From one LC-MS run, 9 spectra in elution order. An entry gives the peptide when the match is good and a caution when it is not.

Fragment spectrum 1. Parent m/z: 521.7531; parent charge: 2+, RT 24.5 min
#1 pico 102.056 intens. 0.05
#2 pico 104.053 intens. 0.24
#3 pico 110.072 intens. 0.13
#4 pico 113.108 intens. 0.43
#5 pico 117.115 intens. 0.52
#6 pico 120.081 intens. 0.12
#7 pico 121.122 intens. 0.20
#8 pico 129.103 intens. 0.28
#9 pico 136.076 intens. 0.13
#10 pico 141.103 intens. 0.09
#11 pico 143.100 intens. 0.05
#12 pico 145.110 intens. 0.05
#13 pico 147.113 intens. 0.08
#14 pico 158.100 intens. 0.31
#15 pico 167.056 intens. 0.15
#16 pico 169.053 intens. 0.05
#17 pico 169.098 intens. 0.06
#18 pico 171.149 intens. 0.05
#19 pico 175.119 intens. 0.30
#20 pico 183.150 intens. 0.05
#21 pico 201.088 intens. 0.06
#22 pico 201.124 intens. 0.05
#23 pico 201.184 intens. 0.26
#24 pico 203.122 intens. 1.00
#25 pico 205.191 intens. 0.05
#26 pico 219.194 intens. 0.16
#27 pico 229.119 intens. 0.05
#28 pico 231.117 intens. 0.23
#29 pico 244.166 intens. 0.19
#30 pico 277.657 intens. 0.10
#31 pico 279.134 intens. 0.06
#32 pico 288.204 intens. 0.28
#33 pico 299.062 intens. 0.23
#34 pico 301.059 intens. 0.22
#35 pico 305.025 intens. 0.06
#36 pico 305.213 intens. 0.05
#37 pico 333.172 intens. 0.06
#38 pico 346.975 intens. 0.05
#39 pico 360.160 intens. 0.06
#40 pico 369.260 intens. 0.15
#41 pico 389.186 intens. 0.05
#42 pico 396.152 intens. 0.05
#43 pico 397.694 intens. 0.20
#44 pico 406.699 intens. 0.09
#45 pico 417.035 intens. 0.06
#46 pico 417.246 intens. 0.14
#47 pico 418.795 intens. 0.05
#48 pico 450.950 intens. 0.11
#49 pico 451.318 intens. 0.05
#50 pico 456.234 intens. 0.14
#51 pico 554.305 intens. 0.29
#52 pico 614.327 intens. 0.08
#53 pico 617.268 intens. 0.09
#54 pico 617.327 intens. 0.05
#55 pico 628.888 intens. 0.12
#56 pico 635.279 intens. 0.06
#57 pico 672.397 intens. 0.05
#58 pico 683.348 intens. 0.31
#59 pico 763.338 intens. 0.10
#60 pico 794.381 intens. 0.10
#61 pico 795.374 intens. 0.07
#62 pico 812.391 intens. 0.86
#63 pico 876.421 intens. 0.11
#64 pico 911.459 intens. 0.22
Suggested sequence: MVEEHELR
Chance of being right: 0.99
Mods: none; Formula: C43H71N13O15S; Bond coverage: 7 of 7; Protein's organism: Homo sapiens; Observed mass: 1041.492 Da
What each peak is: 175.119 = y1, 288.204 = y2, 417.246 = y3, 554.305 = y4, 277.657 = y4^2, 683.348 = y5, 812.391 = y6, 406.699 = y6^2, 911.459 = y7, 456.234 = y7^2, 231.117 = b2, 360.160 = b3, 333.172 = y5-H2O^2, 794.381 = y6-H2O, 397.694 = y6-H2O^2, 203.122 = a2, 201.124 = VE-CO internal, 229.119 = VE internal, 396.152 = EEH internal, 102.056 = imm. E, 104.053 = imm. M, 110.072 = imm. H

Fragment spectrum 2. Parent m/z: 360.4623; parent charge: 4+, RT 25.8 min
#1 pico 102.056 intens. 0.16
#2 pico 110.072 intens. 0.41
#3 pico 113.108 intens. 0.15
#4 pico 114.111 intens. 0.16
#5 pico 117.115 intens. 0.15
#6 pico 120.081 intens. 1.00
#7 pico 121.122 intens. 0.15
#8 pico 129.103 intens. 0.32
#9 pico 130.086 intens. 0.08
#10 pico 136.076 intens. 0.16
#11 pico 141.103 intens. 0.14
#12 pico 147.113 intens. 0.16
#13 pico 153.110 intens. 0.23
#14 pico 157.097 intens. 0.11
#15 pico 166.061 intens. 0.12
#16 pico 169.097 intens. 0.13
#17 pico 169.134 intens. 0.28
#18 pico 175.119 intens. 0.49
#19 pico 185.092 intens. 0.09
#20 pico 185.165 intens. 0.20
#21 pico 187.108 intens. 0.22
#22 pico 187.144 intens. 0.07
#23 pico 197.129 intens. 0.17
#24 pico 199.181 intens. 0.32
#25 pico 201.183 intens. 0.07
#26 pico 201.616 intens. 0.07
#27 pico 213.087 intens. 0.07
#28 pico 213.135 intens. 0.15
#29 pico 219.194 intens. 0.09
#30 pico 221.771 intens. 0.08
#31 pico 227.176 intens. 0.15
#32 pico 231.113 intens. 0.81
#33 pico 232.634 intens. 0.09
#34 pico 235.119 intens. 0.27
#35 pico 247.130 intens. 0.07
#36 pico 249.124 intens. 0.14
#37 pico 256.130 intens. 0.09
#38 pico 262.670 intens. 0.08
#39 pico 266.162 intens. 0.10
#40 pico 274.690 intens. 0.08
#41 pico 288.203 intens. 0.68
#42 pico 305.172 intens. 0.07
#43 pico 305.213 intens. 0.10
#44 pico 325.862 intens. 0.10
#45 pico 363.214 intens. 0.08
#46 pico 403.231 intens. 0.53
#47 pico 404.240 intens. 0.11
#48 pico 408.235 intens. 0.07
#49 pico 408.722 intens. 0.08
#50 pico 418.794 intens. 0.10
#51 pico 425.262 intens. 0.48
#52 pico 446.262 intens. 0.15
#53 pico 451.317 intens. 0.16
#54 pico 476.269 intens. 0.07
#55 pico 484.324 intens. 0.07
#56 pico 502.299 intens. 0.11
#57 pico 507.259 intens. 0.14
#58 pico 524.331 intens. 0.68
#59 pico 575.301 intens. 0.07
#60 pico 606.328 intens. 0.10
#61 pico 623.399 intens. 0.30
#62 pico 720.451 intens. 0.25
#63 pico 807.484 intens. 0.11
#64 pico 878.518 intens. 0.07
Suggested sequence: PHKTPASPVVHIR
Chance of being right: 0.99
Mods: none; Formula: C65H107N21O16; Bond coverage: 11 of 12; Protein's organism: Homo sapiens; Observed mass: 1437.820 Da
What each peak is: 175.119 = y1, 288.203 = y2, 425.262 = y3, 213.135 = y3^2, 524.331 = y4, 262.670 = y4^2, 623.399 = y5, 720.451 = y6, 807.484 = y7, 878.518 = y8, 325.862 = y9^3, 235.119 = b2, 363.214 = b3, 232.634 = b4^2, 408.722 = b8^2, 408.235 = y3-NH3, 256.130 = PAS internal, 110.072 = imm. H

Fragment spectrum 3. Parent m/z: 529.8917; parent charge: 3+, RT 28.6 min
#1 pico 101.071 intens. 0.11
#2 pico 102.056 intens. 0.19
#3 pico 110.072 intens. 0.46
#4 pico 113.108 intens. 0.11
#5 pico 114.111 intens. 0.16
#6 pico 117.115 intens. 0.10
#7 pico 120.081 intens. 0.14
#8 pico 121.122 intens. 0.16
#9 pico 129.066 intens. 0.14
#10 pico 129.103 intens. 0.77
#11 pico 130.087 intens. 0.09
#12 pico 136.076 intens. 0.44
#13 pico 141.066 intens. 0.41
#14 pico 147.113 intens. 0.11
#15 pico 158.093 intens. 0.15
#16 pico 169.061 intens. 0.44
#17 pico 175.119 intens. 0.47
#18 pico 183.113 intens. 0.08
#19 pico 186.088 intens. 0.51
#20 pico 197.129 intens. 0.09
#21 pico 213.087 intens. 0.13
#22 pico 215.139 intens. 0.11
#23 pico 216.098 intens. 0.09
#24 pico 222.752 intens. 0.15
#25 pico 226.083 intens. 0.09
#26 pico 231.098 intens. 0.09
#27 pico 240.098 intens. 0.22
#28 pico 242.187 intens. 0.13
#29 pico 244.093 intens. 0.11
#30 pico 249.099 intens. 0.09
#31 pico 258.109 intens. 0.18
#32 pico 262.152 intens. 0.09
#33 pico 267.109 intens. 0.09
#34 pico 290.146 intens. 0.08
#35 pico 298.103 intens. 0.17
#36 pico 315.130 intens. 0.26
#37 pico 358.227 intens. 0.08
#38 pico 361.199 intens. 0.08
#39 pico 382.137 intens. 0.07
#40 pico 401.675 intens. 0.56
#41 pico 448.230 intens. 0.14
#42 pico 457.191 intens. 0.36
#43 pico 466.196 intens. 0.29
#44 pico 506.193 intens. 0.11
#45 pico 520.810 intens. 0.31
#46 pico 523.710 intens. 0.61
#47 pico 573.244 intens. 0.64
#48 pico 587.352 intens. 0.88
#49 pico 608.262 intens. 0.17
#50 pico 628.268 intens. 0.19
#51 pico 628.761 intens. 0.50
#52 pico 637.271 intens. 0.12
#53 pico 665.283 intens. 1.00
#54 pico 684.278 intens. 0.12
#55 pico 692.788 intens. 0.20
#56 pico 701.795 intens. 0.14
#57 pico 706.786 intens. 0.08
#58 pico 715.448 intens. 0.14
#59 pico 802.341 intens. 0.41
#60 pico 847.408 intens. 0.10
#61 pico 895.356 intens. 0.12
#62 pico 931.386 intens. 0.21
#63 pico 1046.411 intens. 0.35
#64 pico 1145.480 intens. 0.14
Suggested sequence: ANEQVDEHGC(cam)SWR
Chance of being right: 0.99
Mods: carbamidomethylation on C10; Formula: C64H94N22O24S; Bond coverage: 11 of 12; Protein's organism: Homo sapiens; Observed mass: 1586.653 Da
What each peak is: 175.119 = y1, 361.199 = y2, 448.230 = y3, 608.262 = y4, 665.283 = y5, 802.341 = y6, 401.675 = y6^2, 931.386 = y7, 466.196 = y7^2, 1046.411 = y8, 523.710 = y8^2, 1145.480 = y9, 573.244 = y9^2, 637.271 = y10^2, 701.795 = y11^2, 186.088 = b2, 315.130 = b3, 457.191 = y7-H2O^2, 628.268 = y10-H2O^2, 628.761 = y10-NH3^2, 692.788 = y11-H2O^2, 169.061 = b2-NH3, 298.103 = b3-NH3, 158.093 = a2, 216.098 = NE-CO internal, 226.083 = NE-H2O internal, 240.098 = EQ-H2O internal, 244.093 = NE internal, 249.099 = EH-H2O internal, 258.109 = EQ internal, 267.109 = EH internal, 382.137 = DEH internal, 101.071 = imm. Q, 102.056 = imm. E, 110.072 = imm. H

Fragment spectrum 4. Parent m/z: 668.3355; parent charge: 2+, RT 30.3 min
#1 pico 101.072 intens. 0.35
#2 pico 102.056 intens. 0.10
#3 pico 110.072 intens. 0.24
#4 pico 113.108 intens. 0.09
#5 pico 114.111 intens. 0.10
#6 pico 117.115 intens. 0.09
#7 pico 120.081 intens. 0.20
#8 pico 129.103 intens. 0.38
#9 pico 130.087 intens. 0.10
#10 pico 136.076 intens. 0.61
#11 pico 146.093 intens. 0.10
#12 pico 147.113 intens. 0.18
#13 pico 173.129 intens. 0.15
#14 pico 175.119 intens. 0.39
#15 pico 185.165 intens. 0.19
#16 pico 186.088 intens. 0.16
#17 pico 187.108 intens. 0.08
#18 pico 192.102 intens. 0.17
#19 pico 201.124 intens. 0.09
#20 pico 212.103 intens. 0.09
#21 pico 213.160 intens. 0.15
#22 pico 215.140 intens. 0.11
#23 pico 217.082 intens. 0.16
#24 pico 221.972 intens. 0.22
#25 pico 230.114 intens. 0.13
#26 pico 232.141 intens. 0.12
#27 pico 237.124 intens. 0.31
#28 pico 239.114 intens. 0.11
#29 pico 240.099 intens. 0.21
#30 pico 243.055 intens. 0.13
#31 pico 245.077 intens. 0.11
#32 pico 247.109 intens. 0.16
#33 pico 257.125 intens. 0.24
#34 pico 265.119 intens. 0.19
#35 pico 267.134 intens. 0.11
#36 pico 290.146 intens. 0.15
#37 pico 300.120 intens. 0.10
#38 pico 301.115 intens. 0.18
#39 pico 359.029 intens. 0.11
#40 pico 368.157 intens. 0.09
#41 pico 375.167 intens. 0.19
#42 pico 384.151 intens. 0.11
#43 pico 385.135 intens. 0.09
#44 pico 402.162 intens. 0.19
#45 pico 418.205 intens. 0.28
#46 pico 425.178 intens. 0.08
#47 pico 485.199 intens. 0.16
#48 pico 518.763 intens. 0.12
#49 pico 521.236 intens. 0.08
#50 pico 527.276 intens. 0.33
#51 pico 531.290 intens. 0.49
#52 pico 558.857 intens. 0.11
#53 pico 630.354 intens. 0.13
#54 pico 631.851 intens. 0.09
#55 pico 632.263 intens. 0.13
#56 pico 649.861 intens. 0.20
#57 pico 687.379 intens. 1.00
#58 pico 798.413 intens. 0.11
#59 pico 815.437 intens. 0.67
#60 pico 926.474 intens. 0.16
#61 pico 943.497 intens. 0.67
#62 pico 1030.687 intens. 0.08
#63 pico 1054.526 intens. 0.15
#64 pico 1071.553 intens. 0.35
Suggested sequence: YTQQQGVLQDR
Chance of being right: 0.99
Mods: none; Formula: C56H90N18O20; Bond coverage: 9 of 10; Protein's organism: Homo sapiens; Observed mass: 1334.656 Da
What each peak is: 175.119 = y1, 290.146 = y2, 418.205 = y3, 531.290 = y4, 630.354 = y5, 687.379 = y6, 815.437 = y7, 943.497 = y8, 1071.553 = y9, 265.119 = b2, 521.236 = b4, 798.413 = y7-NH3, 926.474 = y8-NH3, 1054.526 = y9-NH3, 527.276 = y9-H2O^2, 247.109 = b2-H2O, 375.167 = b3-H2O, 632.263 = b5-NH3, 237.124 = a2, 185.165 = VL-CO internal, 186.088 = QG internal, 212.103 = TQ-H2O internal, 213.160 = VL internal, 230.114 = TQ internal, 257.125 = QQ internal, 101.072 = imm. Q, 136.076 = imm. Y

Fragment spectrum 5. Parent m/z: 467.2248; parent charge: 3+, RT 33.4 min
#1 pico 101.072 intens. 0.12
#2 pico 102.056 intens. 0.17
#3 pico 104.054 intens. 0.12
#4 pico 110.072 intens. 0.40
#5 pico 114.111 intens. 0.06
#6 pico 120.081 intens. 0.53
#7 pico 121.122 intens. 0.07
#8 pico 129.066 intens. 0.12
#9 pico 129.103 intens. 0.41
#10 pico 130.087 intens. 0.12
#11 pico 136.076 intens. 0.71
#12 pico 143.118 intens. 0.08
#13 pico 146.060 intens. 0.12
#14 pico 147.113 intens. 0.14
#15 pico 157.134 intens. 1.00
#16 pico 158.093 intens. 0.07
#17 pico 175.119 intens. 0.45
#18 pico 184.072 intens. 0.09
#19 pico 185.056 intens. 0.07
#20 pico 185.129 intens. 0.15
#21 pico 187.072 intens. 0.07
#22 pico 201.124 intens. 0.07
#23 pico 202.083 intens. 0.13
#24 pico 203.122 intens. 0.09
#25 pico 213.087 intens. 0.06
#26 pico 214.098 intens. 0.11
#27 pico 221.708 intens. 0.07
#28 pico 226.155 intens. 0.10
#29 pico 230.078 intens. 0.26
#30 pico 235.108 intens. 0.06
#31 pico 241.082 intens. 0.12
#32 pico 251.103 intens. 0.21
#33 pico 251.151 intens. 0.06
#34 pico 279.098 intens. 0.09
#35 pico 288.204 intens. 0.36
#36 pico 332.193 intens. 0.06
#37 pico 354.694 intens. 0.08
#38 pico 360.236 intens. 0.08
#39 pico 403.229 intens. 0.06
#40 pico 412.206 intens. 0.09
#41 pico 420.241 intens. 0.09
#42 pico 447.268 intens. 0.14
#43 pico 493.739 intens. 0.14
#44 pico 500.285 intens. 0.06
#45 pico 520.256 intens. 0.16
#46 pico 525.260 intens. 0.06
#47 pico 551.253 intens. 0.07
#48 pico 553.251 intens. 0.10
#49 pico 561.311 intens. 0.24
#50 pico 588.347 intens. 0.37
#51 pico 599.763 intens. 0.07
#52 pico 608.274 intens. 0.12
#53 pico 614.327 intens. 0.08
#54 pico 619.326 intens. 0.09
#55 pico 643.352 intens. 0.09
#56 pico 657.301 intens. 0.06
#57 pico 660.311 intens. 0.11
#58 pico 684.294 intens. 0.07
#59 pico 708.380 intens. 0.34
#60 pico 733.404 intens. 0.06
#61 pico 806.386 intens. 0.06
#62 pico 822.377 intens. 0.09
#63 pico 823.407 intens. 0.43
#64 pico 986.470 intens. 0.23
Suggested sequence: AINDYDFNSGKR
Chance of being right: 0.99
Mods: none; Formula: C60H90N18O21; Bond coverage: 9 of 11; Protein's organism: Homo sapiens; Observed mass: 1398.653 Da
What each peak is: 175.119 = y1, 360.236 = y3, 447.268 = y4, 561.311 = y5, 708.380 = y6, 354.694 = y6^2, 823.407 = y7, 412.206 = y7^2, 986.470 = y8, 493.739 = y8^2, 551.253 = y9^2, 608.274 = y10^2, 185.129 = b2, 158.093 = y1-NH3, 806.386 = y7-NH3, 599.763 = y10-NH3^2, 157.134 = a2, 184.072 = NS-H2O internal, 202.083 = NS internal, 230.078 = ND internal, 251.103 = DY-CO internal, 279.098 = DY internal, 120.081 = imm. F, 136.076 = imm. Y

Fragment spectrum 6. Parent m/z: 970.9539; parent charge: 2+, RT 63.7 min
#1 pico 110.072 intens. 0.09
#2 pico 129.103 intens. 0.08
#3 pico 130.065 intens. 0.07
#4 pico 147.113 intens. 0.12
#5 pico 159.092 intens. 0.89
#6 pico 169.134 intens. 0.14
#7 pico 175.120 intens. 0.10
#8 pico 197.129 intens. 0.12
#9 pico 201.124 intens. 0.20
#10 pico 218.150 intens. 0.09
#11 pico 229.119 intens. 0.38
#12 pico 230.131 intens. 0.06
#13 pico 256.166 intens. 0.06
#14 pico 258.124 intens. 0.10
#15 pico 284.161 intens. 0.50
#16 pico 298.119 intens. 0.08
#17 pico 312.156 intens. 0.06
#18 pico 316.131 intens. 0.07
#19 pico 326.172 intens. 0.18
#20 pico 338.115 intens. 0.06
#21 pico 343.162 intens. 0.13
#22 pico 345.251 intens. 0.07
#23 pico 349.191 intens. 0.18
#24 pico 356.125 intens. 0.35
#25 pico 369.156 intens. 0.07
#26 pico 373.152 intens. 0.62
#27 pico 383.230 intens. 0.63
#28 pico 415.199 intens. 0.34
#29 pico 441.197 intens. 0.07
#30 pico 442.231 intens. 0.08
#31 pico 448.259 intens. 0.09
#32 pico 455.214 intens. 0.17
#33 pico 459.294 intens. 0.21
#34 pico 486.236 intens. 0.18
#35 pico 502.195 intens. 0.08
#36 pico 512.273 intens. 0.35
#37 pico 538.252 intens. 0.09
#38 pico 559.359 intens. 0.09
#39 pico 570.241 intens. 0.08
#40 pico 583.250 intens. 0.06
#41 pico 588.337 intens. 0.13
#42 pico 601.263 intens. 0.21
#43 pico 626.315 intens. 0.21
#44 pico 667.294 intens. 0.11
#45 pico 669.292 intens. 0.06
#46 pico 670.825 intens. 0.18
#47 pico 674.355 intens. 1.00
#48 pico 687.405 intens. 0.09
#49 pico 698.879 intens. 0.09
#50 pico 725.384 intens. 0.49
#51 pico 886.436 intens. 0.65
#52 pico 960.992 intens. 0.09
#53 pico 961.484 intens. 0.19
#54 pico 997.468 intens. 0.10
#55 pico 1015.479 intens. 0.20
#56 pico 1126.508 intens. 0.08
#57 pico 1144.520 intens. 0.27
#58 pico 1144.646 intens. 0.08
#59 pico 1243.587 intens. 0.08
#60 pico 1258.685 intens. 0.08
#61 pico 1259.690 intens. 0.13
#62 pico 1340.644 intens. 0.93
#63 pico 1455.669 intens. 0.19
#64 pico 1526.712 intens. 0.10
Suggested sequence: VEWADPVEEPDPEVMAK
Chance of being right: 0.99
Mods: none; Formula: C86H129N19O30S; Bond coverage: 13 of 16; Protein's organism: Homo sapiens; Observed mass: 1939.893 Da
What each peak is: 147.113 = y1, 218.150 = y2, 349.191 = y3, 448.259 = y4, 674.355 = y6, 886.436 = y8, 1015.479 = y9, 1144.520 = y10, 1243.587 = y11, 1340.644 = y12, 670.825 = y12^2, 1455.669 = y13, 1526.712 = y14, 229.119 = b2, 415.199 = b3, 486.236 = b4, 601.263 = b5, 129.103 = y1-H2O, 997.468 = y9-H2O, 1126.508 = y10-H2O, 583.250 = b5-H2O, 201.124 = a2, 169.134 = PV-CO internal, 197.129 = PV internal, 230.131 = WA-CO internal, 258.124 = WA internal, 298.119 = EW-H2O internal, 312.156 = DPV internal, 316.131 = EW internal, 326.172 = PVE internal, 373.152 = WAD internal, 441.197 = DPVE internal, 455.214 = PVEE internal, 502.195 = EWAD internal, 538.252 = PDPEV internal, 667.294 = PVEEPD internal, 669.292 = PDPEVM internal, 159.092 = imm. W

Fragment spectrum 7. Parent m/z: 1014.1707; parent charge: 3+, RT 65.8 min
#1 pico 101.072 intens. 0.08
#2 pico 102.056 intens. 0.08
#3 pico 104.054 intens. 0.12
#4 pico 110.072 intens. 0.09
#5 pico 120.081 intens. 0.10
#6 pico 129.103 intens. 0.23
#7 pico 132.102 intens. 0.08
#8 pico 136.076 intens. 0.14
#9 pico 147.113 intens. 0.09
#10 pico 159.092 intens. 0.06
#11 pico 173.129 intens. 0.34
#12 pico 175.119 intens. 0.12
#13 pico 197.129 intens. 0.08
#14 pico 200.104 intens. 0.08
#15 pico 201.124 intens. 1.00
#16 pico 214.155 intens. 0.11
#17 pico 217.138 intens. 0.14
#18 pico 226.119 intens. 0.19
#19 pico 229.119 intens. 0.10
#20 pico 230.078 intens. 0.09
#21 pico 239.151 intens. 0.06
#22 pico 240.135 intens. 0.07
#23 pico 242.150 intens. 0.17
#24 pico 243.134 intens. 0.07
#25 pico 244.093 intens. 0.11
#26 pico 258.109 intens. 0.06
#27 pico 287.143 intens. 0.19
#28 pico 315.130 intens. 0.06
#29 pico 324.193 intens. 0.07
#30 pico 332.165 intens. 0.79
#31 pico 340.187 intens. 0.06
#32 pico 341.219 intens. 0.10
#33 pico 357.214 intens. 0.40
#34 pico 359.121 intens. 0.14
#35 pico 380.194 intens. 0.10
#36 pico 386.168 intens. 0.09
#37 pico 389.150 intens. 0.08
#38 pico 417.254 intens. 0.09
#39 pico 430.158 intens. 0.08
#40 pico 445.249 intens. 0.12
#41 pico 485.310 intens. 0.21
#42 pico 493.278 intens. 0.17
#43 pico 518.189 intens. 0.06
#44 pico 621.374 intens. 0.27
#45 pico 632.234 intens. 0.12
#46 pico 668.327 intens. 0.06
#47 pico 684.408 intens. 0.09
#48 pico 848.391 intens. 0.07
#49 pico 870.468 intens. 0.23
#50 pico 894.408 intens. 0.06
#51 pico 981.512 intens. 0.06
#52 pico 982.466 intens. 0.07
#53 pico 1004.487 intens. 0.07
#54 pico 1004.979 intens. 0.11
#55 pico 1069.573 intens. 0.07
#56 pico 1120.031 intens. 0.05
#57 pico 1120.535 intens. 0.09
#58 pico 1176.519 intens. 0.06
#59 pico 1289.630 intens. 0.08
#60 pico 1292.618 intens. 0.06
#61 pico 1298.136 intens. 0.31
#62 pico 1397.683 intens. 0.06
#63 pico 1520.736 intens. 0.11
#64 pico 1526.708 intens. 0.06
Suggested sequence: TVMIPGPQLKPEEEYEEAQGEAQKPQL isolated at M+1
Chance of being right: 0.90
Mods: none; Formula: C133H211N33O46S; Bond coverage: 9 of 26; Protein's organism: Homo sapiens; Observed mass: 3039.490 Da (M+1 peak)
What each peak is: 132.102 = y1, 357.214 = y3, 485.310 = y4, 684.408 = y6, 870.468 = y8, 1069.573 = y10, 1298.136 = y23^2, 201.124 = b2, 332.165 = b3, 445.249 = b4, 242.150 = y2-H2O, 243.134 = y2-NH3, 340.187 = y3-NH3, 1289.630 = y23-NH3^2, 173.129 = a2, 417.254 = a4, 200.104 = AQ internal, 226.119 = PQ internal, 258.109 = GEA internal, 315.130 = QGE internal, 380.194 = PGPQ internal, 386.168 = EAQG internal, 493.278 = PGPQL internal, 621.374 = PGPQLK internal, 101.072 = imm. Q, 102.056 = imm. E, 104.054 = imm. M, 136.076 = imm. Y

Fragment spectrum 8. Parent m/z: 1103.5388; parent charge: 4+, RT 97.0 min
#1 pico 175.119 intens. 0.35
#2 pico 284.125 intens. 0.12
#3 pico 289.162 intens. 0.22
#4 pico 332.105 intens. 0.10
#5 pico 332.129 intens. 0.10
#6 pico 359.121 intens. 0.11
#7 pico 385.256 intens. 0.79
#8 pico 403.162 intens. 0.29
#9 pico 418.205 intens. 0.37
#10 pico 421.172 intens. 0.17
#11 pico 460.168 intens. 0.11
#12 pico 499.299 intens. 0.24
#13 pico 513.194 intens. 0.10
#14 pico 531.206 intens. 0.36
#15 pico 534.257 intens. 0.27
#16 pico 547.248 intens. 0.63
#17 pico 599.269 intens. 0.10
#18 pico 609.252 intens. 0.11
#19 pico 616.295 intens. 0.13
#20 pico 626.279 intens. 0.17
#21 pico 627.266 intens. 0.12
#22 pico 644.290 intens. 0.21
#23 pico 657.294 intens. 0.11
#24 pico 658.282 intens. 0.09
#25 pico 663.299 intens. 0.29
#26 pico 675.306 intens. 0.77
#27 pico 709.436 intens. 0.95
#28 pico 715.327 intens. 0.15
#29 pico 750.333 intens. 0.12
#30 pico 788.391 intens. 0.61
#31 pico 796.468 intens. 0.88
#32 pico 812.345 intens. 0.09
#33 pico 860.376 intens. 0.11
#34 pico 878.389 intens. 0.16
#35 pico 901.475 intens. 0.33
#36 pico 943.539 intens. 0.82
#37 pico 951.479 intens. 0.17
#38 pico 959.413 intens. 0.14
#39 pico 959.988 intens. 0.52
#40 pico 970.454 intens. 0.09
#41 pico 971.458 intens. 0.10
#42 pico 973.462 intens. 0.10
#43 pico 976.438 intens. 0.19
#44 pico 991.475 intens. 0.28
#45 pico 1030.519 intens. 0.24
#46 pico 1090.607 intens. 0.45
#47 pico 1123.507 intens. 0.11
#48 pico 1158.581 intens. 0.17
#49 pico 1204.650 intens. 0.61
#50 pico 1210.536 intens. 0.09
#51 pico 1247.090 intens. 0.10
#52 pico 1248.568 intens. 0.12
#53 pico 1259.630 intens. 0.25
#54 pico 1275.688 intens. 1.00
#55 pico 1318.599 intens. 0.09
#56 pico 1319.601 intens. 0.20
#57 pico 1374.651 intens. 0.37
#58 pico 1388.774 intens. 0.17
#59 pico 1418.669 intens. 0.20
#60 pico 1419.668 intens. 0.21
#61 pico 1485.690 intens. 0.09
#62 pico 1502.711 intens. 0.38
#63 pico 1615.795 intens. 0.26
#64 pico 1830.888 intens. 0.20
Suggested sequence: (carb)-NVTGLLSQ(deam)SDSKSSKLTKDFSALESQLQDTQELLQEENR
Chance of being right: 0.45
Runners-up: (carb)-NVTGLLSQSDSKSSKLTKDFSALESQLQDTQELLQEENR isolated at M+1 (0.35); (carb)-N(deam)VTGLLSQSDSKSSKLTKDFSALESQLQDTQELLQEENR (0.05)
Protein's organism: Homo sapiens; Observed mass: 4410.126 Da
What each peak is, assuming the first: 175.119 = y1, 289.162 = y2, 418.205 = y3, 547.248 = y4, 675.306 = y5, 788.391 = y6, 901.475 = y7, 1030.519 = y8, 1158.581 = y9, 1259.630 = y10, 1374.651 = y11, 1502.711 = y12, 1615.795 = y13, 1830.888 = y15, 1247.090 = y21^2, 657.294 = y5-H2O, 658.282 = y5-NH3, 1485.690 = y12-NH3, 971.458 = y16-H2O^2, 421.172 = DFSA internal

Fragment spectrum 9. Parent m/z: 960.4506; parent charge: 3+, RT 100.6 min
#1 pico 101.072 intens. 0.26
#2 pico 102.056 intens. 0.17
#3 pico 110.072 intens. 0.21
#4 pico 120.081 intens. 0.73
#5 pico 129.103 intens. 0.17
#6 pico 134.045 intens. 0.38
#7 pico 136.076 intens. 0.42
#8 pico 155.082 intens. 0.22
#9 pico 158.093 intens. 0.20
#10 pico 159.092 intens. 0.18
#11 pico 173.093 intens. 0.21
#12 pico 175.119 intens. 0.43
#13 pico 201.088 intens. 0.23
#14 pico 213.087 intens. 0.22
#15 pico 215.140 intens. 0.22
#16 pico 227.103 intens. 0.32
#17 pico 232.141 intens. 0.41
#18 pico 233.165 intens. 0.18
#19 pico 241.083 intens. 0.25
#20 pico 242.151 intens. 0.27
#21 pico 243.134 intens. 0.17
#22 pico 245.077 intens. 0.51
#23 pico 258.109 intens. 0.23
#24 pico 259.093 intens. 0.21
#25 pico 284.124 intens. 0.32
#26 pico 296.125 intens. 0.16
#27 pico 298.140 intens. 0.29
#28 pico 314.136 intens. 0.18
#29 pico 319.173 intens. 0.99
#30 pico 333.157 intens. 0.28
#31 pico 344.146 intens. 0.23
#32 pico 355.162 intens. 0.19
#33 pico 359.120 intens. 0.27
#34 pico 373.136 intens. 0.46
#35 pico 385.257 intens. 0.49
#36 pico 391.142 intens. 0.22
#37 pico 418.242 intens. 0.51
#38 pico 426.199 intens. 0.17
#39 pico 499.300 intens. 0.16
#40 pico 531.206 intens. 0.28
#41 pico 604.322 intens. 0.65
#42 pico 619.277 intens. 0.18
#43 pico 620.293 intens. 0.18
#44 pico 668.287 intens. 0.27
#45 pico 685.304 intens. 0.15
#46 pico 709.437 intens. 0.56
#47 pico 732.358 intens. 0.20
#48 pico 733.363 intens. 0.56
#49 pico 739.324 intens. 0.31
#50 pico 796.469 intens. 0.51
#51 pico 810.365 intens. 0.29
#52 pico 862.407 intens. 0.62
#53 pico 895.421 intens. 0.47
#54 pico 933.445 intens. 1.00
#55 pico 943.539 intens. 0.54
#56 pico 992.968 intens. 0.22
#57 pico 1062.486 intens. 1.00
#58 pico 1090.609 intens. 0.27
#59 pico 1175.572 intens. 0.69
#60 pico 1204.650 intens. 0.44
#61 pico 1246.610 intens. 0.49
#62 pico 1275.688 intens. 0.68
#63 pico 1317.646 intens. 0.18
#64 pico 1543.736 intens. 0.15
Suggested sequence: LFQDDLYPDTAGPEAALEAEEWVSGR
Chance of being right: 0.99
Mods: none; Formula: C128H187N31O45; Bond coverage: 16 of 25; Protein's organism: Homo sapiens; Observed mass: 2878.330 Da
What each peak is: 175.119 = y1, 232.141 = y2, 319.173 = y3, 418.242 = y4, 604.322 = y5, 733.363 = y6, 862.407 = y7, 933.445 = y8, 1062.486 = y9, 1175.572 = y10, 1246.610 = y11, 1317.646 = y12, 1543.736 = y14, 992.968 = y19^2, 619.277 = b5, 732.358 = b6, 895.421 = b7, 158.093 = y1-NH3, 233.165 = a2, 155.082 = GP internal, 173.093 = TA internal, 201.088 = EA internal, 213.087 = PD internal, 215.140 = LE-CO internal, 227.103 = PE internal, 241.083 = EE-H2O internal, 243.134 = LE internal, 259.093 = EE internal, 284.124 = GPE internal, 296.125 = PDT-H2O internal, 298.140 = PEA internal, 314.136 = PDT internal, 344.146 = DDL internal, 355.162 = AGPE internal, 359.120 = QDD internal, 101.072 = imm. Q, 102.056 = imm. E, 120.081 = imm. F, 136.076 = imm. Y, 159.092 = imm. W

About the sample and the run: The sample was obtained from Homo sapiens. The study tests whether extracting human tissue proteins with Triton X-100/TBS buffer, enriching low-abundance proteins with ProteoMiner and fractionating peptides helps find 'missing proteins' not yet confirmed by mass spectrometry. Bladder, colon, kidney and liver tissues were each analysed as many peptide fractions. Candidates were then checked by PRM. The sample: material: kidney tissue; method: LC-MS/MS, Q Exactive HF. Fragmented by HCD.